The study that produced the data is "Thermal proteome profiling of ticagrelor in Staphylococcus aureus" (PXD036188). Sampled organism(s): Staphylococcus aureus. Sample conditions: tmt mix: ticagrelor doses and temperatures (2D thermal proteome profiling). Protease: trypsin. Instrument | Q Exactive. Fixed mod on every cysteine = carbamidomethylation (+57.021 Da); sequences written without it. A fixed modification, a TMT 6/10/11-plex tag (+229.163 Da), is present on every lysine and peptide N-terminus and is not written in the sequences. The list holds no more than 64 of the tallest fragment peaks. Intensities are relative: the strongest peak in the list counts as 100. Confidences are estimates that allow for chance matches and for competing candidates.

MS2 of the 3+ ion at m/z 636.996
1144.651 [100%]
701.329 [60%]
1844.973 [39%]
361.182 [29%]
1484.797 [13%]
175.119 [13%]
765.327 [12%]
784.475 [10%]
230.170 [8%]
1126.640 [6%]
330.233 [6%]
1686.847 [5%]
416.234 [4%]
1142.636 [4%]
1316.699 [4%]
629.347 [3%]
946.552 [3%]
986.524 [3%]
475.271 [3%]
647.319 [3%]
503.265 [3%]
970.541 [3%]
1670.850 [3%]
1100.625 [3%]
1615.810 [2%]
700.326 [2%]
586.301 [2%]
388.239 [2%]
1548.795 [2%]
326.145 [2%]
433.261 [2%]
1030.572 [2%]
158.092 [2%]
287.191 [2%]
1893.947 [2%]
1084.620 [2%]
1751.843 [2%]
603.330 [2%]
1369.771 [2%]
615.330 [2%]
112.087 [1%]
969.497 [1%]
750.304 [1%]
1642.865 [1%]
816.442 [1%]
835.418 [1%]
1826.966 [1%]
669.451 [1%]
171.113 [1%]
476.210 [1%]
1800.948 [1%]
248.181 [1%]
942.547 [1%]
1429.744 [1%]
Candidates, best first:
1. GESM[+15.9949]DPTLKDGER, probability 99%
Elemental formula: C73[13C]8H135N19[15N]2O29S
Calculated monoisotopic mass: 1907.9664 Da
Explained intensity: 73%
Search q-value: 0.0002
Neutral mass: 1907.966 Da
Stretches of unproven order: M4-D5, P6-T7, L8-K9, G11-E12
Peak identities:
175.119  y1
361.182  y3
476.210  y4
946.552  y6
1144.651  y8
287.191  b1
416.234  b2
503.265  b3
765.327  b5
1548.795  b10
158.092  y1-NH3
816.442  y5-NH3
1030.572  y7-NH3
1126.640  y8-H2O
1429.744  y11-CH4SO
586.301  b4-CH4SO
701.329  b5-CH4SO
1369.771  b9-CH4SO
1484.797  b10-CH4SO
388.239  a2
475.271  a3
669.451  int PTLK
784.475  int PTLKD
112.087  R-NH3 immonium
230.170  intact tag